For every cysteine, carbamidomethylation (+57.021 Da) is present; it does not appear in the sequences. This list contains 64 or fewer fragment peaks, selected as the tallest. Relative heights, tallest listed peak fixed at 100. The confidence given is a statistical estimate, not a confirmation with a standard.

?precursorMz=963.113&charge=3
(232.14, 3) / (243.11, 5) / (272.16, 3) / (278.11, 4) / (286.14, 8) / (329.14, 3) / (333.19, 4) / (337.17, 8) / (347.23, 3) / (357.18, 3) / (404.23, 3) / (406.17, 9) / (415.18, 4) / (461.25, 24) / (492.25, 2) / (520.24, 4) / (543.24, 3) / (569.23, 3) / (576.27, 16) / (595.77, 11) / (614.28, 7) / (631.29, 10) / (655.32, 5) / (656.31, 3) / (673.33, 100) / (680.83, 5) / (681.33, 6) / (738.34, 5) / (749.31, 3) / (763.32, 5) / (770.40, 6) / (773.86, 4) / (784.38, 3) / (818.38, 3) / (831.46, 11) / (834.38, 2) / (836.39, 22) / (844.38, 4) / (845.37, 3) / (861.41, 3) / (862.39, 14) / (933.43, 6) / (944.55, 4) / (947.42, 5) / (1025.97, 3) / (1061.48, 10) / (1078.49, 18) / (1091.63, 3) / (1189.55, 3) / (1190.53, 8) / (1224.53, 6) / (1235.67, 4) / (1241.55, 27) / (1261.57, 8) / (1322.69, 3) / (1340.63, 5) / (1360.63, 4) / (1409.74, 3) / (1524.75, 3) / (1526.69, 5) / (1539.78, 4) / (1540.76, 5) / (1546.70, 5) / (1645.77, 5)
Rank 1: not identified
Neutral mass: 2886.317 Da

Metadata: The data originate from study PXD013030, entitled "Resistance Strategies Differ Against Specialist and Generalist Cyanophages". Sample details: organism: Synechococcus; treatment: cyanophage infection. The protein sample was treated with trypsin for digestion. Acquisition details: instrument Q Exactive, fragmentation HCD.